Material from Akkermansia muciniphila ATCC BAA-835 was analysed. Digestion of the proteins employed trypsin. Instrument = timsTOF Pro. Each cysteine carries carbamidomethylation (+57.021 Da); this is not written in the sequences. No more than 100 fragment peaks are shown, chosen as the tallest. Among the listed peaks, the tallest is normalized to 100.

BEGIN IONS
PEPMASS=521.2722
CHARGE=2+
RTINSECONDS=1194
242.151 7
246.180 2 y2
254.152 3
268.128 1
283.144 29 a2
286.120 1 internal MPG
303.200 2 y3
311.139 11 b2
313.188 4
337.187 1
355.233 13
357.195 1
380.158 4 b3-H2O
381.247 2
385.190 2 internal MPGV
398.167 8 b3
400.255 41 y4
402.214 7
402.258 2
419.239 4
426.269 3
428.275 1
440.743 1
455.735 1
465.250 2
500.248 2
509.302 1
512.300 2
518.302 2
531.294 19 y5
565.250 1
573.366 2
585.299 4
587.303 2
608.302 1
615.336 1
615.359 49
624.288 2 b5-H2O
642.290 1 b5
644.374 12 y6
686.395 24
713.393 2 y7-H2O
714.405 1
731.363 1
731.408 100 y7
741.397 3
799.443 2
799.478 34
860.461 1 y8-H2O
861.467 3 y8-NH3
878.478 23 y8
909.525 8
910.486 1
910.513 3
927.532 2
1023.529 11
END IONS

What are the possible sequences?
YFSLMPGVK (99%)